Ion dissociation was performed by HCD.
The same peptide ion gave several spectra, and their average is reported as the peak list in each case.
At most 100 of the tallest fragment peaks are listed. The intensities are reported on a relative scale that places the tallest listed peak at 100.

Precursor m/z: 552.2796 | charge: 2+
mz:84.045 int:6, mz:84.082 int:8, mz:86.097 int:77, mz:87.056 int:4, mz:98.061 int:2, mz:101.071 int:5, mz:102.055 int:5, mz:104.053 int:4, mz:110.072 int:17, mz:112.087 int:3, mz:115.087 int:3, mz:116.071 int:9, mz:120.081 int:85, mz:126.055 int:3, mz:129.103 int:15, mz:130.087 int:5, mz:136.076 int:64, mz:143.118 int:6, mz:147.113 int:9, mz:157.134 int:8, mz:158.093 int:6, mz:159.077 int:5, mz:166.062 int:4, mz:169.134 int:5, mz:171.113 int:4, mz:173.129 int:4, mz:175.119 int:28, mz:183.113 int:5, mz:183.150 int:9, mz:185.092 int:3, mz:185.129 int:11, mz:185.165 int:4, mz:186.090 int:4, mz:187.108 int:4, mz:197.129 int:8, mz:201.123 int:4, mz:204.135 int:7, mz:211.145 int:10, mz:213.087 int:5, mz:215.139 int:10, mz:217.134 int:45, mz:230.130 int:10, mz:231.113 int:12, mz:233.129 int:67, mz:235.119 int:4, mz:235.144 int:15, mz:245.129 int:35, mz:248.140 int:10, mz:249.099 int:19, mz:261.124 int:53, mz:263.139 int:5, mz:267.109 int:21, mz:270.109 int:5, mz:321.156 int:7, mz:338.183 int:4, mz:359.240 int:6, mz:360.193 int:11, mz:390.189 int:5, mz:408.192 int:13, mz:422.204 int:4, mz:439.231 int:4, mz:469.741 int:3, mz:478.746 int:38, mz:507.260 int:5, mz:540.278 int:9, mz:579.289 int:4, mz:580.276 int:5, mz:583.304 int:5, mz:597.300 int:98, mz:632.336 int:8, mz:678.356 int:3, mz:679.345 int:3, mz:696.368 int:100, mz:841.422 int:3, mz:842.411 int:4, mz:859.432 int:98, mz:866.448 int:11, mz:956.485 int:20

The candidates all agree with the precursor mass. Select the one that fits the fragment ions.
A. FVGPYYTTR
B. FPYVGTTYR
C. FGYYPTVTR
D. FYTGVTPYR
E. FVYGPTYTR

Chosen: B (FPYVGTTYR). Matching b and y ions: 4 for A, 12 for B, 3 for C, 4 for D and 5 for E.

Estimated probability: 99%
Peaks accounted for: Imm-R-NH3 = 112.087; Imm-F = 120.081; Imm-Y = 136.076; y1-NH3 = 158.093; GT internal = 159.077; y1 = 175.119; a2 = 217.134; PY-CO internal = 233.129; YV-CO internal = 235.144; b2 = 245.129; PY internal = 261.124; YV internal = 263.139; y2-NH3 = 321.156; y2 = 338.183; PYV internal = 360.193; b3 = 408.192; y3-NH3 = 422.204; y3 = 439.231; y8-H2O²⁺ = 469.741; y8²⁺ = 478.746; b4 = 507.260; y4 = 540.278; y5-H2O = 579.289; y5-NH3 = 580.276; y5 = 597.300; y6-H2O = 678.356; y6-NH3 = 679.345; y6 = 696.368; y7-H2O = 841.422; y7-NH3 = 842.411; y7 = 859.432; y8 = 956.485